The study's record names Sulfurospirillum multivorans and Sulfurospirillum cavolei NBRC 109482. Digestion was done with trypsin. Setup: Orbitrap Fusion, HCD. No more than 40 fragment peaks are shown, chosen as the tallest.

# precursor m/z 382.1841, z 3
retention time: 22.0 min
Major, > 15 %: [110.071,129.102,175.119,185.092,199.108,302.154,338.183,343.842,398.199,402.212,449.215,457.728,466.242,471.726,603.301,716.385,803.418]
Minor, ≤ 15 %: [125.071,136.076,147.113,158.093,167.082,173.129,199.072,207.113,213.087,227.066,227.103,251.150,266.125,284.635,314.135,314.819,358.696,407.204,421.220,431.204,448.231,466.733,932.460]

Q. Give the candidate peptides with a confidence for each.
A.
  DPESLHQYR - 0.99

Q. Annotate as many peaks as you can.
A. 466.242 is y3; 302.154 is y4++; 603.301 is y4; 110.071 is Imm-H; 338.183 is y2; 457.728 is y7-H2O++; 185.092 is a2; 449.215 is y3-NH3; 175.119 is y1; 343.842 is y8+++; 402.212 is y6++; 803.418 is y6; 199.108 is int. PE-CO; 716.385 is y5; 358.696 is y5++; 466.733 is y7++; 136.076 is Imm-Y; 314.135 is a3; 227.103 is int. PE; 448.231 is y3-H2O; 158.093 is y1-NH3; 932.460 is y7; 266.125 is int. HQ; 213.087 is b2; 251.150 is int. LH